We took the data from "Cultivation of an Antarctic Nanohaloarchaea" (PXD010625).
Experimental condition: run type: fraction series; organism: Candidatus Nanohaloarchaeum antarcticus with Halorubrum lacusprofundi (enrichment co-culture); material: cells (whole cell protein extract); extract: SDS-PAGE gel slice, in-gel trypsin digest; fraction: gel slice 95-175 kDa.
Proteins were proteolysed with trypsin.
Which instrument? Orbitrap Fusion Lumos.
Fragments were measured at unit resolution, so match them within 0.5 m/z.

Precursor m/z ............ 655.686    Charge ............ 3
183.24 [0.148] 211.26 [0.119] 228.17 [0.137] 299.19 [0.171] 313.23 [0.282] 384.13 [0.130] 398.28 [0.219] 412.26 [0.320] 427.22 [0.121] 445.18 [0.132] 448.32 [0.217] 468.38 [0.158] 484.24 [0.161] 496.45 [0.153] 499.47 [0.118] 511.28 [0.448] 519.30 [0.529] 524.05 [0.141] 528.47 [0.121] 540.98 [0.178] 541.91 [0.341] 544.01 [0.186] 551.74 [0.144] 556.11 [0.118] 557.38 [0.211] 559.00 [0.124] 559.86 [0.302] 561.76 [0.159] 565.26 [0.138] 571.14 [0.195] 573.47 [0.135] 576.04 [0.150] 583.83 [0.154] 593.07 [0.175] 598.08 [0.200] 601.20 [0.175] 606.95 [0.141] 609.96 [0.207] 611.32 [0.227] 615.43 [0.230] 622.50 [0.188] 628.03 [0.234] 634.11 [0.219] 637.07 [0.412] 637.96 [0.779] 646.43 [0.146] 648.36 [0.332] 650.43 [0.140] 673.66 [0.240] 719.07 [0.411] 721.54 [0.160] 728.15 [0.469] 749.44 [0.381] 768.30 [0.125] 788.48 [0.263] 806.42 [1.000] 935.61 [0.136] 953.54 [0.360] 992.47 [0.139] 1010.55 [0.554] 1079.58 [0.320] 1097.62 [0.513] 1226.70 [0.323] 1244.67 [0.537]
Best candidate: VGAIAVPIFSGFGTEATATR
Confidence: 99%
Elemental formula: C89H141N23O27
Calculated mass: 1964.0367 Da
Backbone bonds with an ion: 12 of 19
Order taken from the database: V1-A3, I4-A5, P7-I8, T17-R20
Fragment matches:
* 228.17 = b3
* 313.23 = a4
* 412.26 = b5
* 448.32 = y4
* 511.28 = b6
* 519.30 = y5
* 648.36 = y6
* 721.54 = b8
* 728.15 = y14++
* 749.44 = y7
* 788.48 = y8-H2O
* 806.42 = y8
* 953.54 = y9
* 1010.55 = y10
* 1097.62 = y11
* 1244.67 = y12